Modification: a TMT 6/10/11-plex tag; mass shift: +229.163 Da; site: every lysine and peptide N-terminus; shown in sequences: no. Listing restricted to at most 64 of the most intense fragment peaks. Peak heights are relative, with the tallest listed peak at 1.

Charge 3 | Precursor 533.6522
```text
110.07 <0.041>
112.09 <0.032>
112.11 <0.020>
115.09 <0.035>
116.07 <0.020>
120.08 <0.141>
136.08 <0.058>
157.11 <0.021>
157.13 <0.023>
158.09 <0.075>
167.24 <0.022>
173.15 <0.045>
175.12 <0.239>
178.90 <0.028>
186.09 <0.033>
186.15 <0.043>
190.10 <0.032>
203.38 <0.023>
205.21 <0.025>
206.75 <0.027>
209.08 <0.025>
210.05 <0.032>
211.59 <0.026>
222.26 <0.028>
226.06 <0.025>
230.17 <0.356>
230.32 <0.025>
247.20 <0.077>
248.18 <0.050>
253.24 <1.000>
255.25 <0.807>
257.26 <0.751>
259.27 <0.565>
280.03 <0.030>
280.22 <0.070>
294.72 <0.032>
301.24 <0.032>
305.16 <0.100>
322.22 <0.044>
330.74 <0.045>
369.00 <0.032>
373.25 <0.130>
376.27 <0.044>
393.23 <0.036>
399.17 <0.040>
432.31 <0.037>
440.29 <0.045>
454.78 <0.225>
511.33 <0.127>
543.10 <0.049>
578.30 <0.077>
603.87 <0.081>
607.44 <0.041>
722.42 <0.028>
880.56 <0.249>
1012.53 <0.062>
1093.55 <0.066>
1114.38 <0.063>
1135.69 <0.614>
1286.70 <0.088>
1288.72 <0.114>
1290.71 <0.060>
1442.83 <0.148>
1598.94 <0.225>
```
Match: KTGYINAAFR, secure, 99%
Modified residues: only the fixed ones
Elemental formula: C68[13C]8H121N17[15N]2O18
Calculated mass: 1597.9346 Da
Bonds covered: 7 of 9
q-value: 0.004
Observed mass: 1597.935 Da
Termini: one end was not made by the enzyme
Stretches of unproven order: T2-G3, A8-F9
Annotated peaks: Imm-R-17 (112.09) | Imm-F (120.08) | Imm-Y (136.08) | y1-18 (157.11) | y1-17 (158.09) | y1 (175.12) | tag ion (230.17) | y2-17 (305.16) | b3^2 (373.25) | y3 (393.23) | b4^2 (454.78) | b5^2 (511.33) | y5 (578.30) | b7^2 (603.87) | y9 (1012.53) | b6 (1135.69) | precursor (1598.94)

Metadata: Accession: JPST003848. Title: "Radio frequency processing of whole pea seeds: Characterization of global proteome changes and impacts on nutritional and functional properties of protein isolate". The sample comes from Lathyrus oleraceus subsp. oleraceus. Sample details: material: seed protein isolate. The digestion used trypsin. Acquisition was done on Q Exactive.